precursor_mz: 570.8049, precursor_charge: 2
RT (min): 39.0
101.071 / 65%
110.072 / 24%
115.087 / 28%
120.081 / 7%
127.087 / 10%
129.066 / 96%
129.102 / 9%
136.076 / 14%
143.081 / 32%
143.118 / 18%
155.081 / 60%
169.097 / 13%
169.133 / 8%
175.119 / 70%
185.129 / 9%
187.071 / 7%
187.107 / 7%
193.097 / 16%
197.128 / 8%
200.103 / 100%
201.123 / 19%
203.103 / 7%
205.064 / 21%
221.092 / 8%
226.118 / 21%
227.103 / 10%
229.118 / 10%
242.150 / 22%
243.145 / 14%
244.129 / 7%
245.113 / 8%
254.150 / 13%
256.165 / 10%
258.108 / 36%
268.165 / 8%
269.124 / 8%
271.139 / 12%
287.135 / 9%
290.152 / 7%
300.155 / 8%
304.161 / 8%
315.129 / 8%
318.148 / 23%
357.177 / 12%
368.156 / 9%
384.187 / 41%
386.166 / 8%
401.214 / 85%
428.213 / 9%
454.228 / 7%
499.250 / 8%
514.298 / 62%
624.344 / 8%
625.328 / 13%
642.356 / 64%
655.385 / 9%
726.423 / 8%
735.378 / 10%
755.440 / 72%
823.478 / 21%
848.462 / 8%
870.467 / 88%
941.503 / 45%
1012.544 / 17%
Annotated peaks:
y1 +R: 175.12
y2 +E: 304.16
y3 +P: 401.21
y4 +L: 514.30
y5 +Q: 642.36
y6 +L: 755.44
y7 +D: 870.47
y8 +A: 941.50
y9 +A: 1012.54
b2 +GA: 129.07
b3 +A: 200.10
b4 +A: 271.14
b5 +D: 386.17
b6 +L: 499.25
y2-NH3: 287.14
y3-NH3: 384.19
y5-H2O: 624.34
y5-NH3: 625.33
b5-H2O: 368.16
a2: 101.07
a4: 243.15
internal AA-CO: 115.09
internal AA: 143.08
internal AD: 187.07
internal DL-CO: 201.12
internal PE: 227.10
internal DL: 229.12
internal LQ: 242.15
internal AAD: 258.11
internal ADL: 300.16
internal DLQ: 357.18
internal ADLQ: 428.21
Candidate peptides:
- GAAADLQLPER - near certain, 99%
Modified residues: none | Mass error: +1.5 ppm | Bonds covered: 9 of 10 | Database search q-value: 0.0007 | Observed mass: 1139.595 Da | Peptide ends: one end was not made by the enzyme

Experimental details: Taxonomy: Synechococcus elongatus PCC 7942 = FACHB-805. The sample: strain: PCC 7942; material: isolated thylakoid membranes; genotype: wild type; medium: BG11; treatment: growth light (40 µmol photons m-2 s-1); time: 14 days. Proteins were subjected to digestion with trypsin. The instrument used was Q Exactive.